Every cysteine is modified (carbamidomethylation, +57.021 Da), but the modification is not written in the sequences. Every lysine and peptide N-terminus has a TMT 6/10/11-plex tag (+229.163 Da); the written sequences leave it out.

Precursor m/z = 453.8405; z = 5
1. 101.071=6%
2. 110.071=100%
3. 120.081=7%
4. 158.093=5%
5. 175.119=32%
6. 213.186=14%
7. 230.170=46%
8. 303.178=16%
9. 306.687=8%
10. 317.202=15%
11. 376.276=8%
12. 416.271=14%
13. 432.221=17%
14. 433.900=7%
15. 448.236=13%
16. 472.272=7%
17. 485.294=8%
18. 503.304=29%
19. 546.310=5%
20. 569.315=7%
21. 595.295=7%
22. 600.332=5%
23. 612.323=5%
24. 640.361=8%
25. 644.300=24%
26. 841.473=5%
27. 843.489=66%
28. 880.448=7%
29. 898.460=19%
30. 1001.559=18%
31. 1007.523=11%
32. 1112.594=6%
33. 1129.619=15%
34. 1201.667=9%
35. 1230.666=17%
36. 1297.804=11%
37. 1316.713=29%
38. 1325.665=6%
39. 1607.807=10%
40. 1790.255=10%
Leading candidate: SVSHGSNHTQKPDEQR - almost certain
Bonds covered: 12 of 15
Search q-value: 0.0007
Residues the ladder does not order: G5-N7, P12-D13
Peaks accounted for:
110.07	imm(H)
230.17	cleaved tag
175.12	y1
503.30	b3
644.30	y5
898.46	b7
1001.56	y6
1230.67	y8
432.22	y3
303.18	y2
317.20	b1
1129.62	y7
416.27	b2
1607.81	y12-H2O
640.36	b4
485.29	b3-H2O
880.45	b7-H2O
1112.59	y7-NH3
101.07	imm(Q)
158.09	y1-NH3

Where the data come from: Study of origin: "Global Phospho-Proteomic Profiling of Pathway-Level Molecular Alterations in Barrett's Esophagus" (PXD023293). Species of origin: Homo sapiens. Sample details: material: esophageal biopsy; multiplexed: Barrett's esophagus, paired adjacent normal and non-Barrett's control biopsies. Enzymatic digestion was performed using trypsin. Recorded on Q Exactive HF-X. Fragment m/z values are singly charged equivalents where a charge could be assigned, and as recorded otherwise.